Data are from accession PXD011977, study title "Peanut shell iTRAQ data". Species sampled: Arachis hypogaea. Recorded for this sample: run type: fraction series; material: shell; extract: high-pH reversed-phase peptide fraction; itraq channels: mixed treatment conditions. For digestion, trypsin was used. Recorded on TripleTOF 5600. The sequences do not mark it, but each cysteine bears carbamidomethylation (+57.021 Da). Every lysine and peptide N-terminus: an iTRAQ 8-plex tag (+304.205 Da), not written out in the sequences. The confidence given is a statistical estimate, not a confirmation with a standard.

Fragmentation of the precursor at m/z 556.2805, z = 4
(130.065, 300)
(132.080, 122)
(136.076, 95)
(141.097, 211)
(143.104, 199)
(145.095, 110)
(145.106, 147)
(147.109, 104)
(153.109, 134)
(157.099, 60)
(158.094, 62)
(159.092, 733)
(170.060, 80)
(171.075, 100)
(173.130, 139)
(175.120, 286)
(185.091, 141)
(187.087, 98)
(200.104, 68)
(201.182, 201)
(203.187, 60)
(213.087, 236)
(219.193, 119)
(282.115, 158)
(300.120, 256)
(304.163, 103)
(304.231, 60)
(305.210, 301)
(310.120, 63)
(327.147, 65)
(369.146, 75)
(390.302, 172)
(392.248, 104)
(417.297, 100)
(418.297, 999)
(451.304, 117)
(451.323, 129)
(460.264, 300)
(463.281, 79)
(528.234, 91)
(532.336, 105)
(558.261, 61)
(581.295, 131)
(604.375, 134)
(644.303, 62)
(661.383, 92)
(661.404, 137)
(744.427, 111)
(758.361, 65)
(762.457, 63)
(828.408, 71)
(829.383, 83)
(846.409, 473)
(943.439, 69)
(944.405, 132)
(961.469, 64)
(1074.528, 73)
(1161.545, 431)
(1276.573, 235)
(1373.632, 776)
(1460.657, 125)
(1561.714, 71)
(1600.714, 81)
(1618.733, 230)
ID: IWGTSPDSIDAAEDRER
Probability correct: 99%
Elemental formula: C87[13C]7H148N27[15N]O34 | Calculated monoisotopic mass: 2221.0918 Da | Precursor error: +0.5 ppm | Matched intensity: 63% | Cleavages seen: 12 of 16 | Order taken from the database: I9-D10, A11-D14
Annotation: 175.120 y(1) +R | 304.163 y(2) +E | 460.264 y(3) +R | 846.409 y(7) | 1074.528 y(9) +ID | 1161.545 y(10) +S | 1276.573 y(11) +D | 1373.632 y(12) +P | 1460.657 y(13) +S | 1561.714 y(14) +T | 1618.733 y(15) +G | 418.297 b(1) +I | 604.375 b(2) +W | 661.404 b(3) +G | 762.457 b(4) +T | 158.094 y(1)-NH3 | 558.261 y(4)-NH3 | 828.408 y(7)-H2O | 829.383 y(7)-NH3 | 943.439 y(8)-H2O | 944.405 y(8)-NH3 | 1600.714 y(15)-H2O | 744.427 b(4)-H2O | 390.302 a(1) | 157.099 internal SP-CO | 185.091 internal SP | 213.087 internal PD | 300.120 internal SPD | 528.234 internal PDSID | 159.092 W immonium